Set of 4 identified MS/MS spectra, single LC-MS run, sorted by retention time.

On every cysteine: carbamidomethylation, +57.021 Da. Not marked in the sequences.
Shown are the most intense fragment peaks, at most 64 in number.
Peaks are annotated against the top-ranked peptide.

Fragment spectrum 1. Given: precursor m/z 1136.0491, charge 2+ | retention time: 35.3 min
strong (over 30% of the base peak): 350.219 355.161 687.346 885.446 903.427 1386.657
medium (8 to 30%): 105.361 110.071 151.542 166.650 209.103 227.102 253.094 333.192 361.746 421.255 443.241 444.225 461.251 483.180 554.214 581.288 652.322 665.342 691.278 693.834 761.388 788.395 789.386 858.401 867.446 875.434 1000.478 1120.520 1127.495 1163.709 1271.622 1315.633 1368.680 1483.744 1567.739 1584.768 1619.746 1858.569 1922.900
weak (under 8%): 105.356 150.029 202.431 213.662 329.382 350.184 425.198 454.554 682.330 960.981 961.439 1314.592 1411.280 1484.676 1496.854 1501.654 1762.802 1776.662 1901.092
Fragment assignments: 687.346 y5; 885.446 y7; 903.427 b8; 355.161 internal-PEQ; 1386.657 b13; 350.219 b3; 333.192 y2; 789.386 b7; 110.071 immonium H; 1368.680 y12; 1271.622 b12; 444.225 y3-NH3; 421.255 b4; 1000.478 b9; 443.241 y3-H2O; 581.288 b5; 652.322 b6; 1567.739 b15-NH3; 788.395 y6; 1584.768 b15; 875.434 a8; 461.251 y3; 209.103 internal-HA; 761.388 a7; 693.834 b13++; 227.102 internal-PE; 483.180 internal-CAHN; 961.439 y17++
Proposed peptide: VLHACAHNPTGIDPTPEQWK
Posterior probability: 0.99
Other candidates: none
Modifications: only the fixed ones
Formula: C100H151N29O30S
Error: -2.9 ppm

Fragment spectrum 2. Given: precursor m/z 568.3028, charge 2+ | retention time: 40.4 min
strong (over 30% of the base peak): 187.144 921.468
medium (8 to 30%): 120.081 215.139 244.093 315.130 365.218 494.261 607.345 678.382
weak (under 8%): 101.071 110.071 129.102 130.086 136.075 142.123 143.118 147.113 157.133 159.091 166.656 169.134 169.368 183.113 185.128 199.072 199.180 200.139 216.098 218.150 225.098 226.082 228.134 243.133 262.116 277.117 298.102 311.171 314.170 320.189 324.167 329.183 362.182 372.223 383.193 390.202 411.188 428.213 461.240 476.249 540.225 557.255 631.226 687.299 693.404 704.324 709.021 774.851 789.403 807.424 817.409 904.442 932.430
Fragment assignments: 187.144 a2; 921.468 y8; 365.218 y3; 678.382 y6; 215.139 b2; 315.130 internal-NEA; 607.345 y5; 494.261 y4; 244.093 internal-NE; 120.081 immonium F; 807.424 y7; 147.113 y1; 129.102 y1-H2O; 218.150 y2; 904.442 y8-NH3; 314.170 internal-EAL; 130.086 y1-NH3; 428.213 internal-LNEA; 243.133 internal-LE; 200.139 y2-H2O; 476.249 y4-H2O; 216.098 internal-NE-CO; 461.240 y8++; 228.134 internal-LN; 390.202 internal-LEF; 277.117 internal-EF; 226.082 internal-NE-H2O; 311.171 b3-H2O; 157.133 internal-AL-CO; 185.128 internal-AL; 329.183 b3
Proposed peptide: TLNEALEFAK
Posterior probability: 0.99
Other candidates: none
Modifications: none
Formula: C51H82N12O17
Error: -0.9 ppm

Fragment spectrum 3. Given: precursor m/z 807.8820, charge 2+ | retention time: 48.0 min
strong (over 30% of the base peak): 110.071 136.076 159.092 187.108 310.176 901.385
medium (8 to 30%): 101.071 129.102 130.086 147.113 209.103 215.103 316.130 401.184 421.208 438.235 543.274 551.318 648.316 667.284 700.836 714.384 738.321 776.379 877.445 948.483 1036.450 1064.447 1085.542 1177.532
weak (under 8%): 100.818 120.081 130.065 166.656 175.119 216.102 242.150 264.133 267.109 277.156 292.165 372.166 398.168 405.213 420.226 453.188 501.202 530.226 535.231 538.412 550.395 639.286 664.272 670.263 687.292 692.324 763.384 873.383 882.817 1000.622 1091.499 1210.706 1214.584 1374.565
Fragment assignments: 159.092 immonium W; 136.076 immonium Y; 310.176 y2; 110.071 immonium H; 187.108 a2; 901.385 b7; 738.321 b6; 129.102 y1-H2O; 1064.447 b8; 147.113 y1; 1085.542 y8; 667.284 b5; 948.483 y7; 130.086 y1-NH3; 421.208 y3-NH3; 877.445 y6; 543.274 y8++; 101.071 immonium Q; 551.318 y4; 1177.532 b9; 215.103 b2; 401.184 b3; 1036.450 a8; 209.103 internal-HA; 700.836 y10++; 316.130 internal-WE; 714.384 y5; 438.235 y3; 372.166 internal-HAY; 535.231 internal-HAYY; 398.168 internal-AYY; 292.165 y2-H2O; 692.324 y10-NH3++; 639.286 a5; 530.226 b4; 267.109 internal-EH; 420.226 y3-H2O; 1214.584 y9; 277.156 internal-YL; 405.213 internal-YLQ; 453.188 internal-WEH; 242.150 internal-LQ
Proposed peptide: DVWEHAYYLQYK
Posterior probability: 0.99
Other candidates: none
Modifications: none
Formula: C78H103N17O21
Error: -1.2 ppm

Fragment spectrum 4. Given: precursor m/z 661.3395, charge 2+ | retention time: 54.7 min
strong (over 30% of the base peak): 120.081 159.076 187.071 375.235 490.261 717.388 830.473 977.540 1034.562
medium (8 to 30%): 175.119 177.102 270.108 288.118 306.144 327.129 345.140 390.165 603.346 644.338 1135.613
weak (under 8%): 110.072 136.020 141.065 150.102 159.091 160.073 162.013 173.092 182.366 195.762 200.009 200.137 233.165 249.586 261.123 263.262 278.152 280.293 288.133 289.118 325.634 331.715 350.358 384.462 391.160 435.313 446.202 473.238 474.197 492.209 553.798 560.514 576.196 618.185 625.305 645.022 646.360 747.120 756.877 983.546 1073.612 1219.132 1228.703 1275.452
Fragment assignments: 830.473 y7; 717.388 y6; 1034.562 y9; 159.076 a2; 120.081 immonium F; 187.071 b2; 977.540 y8; 375.235 y3; 490.261 y4; 327.129 b4-H2O; 603.346 y5; 175.119 y1; 306.144 internal-TGF; 270.108 b3-H2O; 1135.613 y10; 288.118 b3; 345.140 b4; 474.197 b5-H2O; 288.133 internal-TGF-H2O; 492.209 b5; 173.092 internal-AT; 473.238 y4-NH3
Proposed peptide: DATGFININ(+0.98)SLR
Posterior probability: 0.99
Other candidates: none
Modifications: deamidation on N9
Formula: C57H92N16O20
Error: -2.2 ppm

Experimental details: organism=Homo sapiens. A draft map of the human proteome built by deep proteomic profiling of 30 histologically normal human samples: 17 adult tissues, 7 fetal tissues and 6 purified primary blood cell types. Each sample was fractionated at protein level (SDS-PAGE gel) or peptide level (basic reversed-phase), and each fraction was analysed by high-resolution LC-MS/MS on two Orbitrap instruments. The sample: clinical group: histologically normal; time: adult; material: liver; extract: basic reversed-phase peptide fractionation; method: basic reversed-phase fractionation, LTQ Orbitrap Velos; fraction: 24. MS/MS fragmentation: HCD.